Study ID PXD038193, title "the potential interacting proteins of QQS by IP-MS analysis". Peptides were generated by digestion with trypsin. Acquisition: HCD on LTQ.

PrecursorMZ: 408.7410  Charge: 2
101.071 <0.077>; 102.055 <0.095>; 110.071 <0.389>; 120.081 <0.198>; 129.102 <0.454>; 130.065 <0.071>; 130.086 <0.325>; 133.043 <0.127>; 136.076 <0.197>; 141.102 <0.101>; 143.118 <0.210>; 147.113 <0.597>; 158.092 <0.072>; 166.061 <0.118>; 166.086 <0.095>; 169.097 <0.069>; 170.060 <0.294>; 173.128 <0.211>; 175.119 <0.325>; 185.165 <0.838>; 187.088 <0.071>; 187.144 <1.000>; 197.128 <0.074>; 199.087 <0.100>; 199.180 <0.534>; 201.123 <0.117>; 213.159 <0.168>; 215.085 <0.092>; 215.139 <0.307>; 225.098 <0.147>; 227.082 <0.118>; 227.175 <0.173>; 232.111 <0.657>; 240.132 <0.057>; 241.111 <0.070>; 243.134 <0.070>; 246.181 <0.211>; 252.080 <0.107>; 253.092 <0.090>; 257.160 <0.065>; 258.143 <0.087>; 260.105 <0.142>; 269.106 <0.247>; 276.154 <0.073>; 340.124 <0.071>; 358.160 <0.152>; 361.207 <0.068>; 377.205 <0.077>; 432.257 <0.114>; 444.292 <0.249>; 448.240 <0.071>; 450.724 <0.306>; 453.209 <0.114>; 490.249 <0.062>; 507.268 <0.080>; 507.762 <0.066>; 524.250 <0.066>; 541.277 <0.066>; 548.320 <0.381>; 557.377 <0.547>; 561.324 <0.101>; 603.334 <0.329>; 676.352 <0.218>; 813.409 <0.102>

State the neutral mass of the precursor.
Take the m/z, subtract 1.00728, multiply what remains by 2, and you get 815.467 Da.

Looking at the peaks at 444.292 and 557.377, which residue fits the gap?
Measured gap 113.085 versus residue mass 113.084: a match to leucine or isoleucine (L/I).

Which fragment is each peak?
232.11 -> a2 | 557.38 -> y5 | 175.12 -> y1 | 444.29 -> y4 | 260.11 -> b2 | 133.04 -> a1 | 158.09 -> y1-NH3 | 257.16 -> y2-NH3

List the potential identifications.
C[Carbamidomethyl]VIAVVR
Estimated probability: 0.95
Likely interfering peptide: LVLSHDLATEK [z=3] - 147.11 -> y1 | 213.16 -> b2 | 276.15 -> y2 | 377.21 -> y3 | 448.24 -> y4 | 561.32 -> y5 | 676.35 -> y6 | 813.41 -> y7